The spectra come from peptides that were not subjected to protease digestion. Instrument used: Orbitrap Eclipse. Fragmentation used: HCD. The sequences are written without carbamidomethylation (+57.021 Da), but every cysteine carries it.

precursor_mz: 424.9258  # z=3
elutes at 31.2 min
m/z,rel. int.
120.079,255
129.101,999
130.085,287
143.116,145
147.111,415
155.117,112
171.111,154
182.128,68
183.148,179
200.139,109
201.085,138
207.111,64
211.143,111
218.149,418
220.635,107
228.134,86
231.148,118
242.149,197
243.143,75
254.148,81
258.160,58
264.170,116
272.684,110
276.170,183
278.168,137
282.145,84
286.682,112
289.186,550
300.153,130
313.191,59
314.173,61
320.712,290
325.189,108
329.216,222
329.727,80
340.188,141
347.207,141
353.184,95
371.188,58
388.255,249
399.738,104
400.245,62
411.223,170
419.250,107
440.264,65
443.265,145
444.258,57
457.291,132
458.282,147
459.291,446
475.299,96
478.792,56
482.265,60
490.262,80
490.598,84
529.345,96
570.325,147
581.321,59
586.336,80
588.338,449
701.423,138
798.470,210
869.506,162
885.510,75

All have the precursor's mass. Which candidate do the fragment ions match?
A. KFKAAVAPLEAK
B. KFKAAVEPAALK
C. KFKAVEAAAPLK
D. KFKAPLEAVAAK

Answer: D

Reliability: 0.99
Annotation:
120.08	Imm-F
129.10	y1-H2O
130.09	y1-NH3
143.12	internal-AV-CO
147.11	y1
171.11	internal-AV
183.15	internal-PL-CO
200.14	y2-H2O
201.09	internal-EA
211.14	internal-PL
218.15	y2
242.15	internal-AVA
258.16	b2-H2O
276.17	b2
278.17	b5-NH3²⁺
282.15	internal-EAV-H2O
286.68	b5²⁺
289.19	y3
300.15	internal-EAV
314.17	internal-LEA
340.19	internal-PLE
347.21	internal-FKA
388.26	y4
399.74	y8²⁺
411.22	internal-APLE
419.25	parent-NH3³⁺
443.27	b8²⁺
444.26	internal-FKAP
457.29	b4-H2O
458.28	b4-NH3
459.29	y5
475.30	b4
570.33	y6-H2O
588.34	y6
701.42	y7
798.47	y8
869.51	y9
885.51	b8